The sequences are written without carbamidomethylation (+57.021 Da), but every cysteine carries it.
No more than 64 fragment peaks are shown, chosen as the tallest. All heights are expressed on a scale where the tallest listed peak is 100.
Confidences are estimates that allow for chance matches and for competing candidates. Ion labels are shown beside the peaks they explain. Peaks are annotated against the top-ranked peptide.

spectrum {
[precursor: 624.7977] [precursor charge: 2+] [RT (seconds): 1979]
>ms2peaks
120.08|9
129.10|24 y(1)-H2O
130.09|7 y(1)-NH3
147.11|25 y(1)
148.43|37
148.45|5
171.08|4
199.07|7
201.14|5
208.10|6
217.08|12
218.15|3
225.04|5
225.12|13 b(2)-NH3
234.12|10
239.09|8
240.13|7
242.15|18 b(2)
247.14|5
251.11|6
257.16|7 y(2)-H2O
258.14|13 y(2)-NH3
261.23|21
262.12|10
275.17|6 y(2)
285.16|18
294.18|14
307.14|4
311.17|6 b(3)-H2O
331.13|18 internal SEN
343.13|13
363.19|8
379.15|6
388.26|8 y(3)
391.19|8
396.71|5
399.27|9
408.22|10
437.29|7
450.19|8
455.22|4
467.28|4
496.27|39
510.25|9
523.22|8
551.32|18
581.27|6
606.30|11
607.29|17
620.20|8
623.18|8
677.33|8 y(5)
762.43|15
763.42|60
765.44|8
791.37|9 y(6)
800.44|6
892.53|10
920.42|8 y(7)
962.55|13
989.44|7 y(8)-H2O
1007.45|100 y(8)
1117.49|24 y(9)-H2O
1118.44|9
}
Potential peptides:
  IQSENCELQK: 0.99
Formula: C50H85N15O20S | Theoretical neutral mass: 1247.5816 Da | Error: -0.6 ppm | Matched intensity: 37% | Bonds covered: 7 of 9 | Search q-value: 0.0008

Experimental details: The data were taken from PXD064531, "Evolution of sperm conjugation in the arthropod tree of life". Proteolysis: trypsin. The data come from Orbitrap Fusion Lumos.